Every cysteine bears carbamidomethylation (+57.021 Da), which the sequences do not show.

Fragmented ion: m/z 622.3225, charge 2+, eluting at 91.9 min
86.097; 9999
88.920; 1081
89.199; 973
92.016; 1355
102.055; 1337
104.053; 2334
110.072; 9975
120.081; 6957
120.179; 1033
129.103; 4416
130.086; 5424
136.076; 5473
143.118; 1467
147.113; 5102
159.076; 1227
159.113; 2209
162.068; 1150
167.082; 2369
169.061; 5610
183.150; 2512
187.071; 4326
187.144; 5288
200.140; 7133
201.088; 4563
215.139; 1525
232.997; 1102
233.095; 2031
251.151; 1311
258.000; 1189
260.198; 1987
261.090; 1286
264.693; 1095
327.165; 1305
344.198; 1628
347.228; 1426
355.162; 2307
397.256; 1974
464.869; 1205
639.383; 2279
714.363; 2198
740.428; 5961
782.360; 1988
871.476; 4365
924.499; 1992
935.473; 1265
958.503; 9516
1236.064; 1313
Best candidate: EGVSMTLEHLK
Probability: 0.99
Modified residues: none
Elemental formula: C53H90N14O18S
Precursor error: +2.1 ppm
Explained intensity: 61%
Bonds covered: 8 of 10
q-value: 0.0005
Protein's organism: Helicobacter pylori
Order taken from the database: E1-G2, L7-E8
Assigned peaks:
147.113 → y1
260.198 → y2
397.256 → y3
639.383 → y5
740.428 → y6
871.476 → y7
958.503 → y8
187.071 → b2
129.103 → y1-H2O
130.086 → y1-NH3
169.061 → b2-H2O
355.162 → b4-H2O
102.055 → a1
159.076 → a2
187.144 → int(TL-CO)
215.139 → int(TL)
233.095 → int(MT)
251.151 → int(HL)
86.097 → immonium L/I
104.053 → immonium M
110.072 → immonium H

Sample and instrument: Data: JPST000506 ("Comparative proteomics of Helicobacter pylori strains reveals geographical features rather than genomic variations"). Recorded for this sample: organism: Helicobacter pylori. The digest was prepared with trypsin.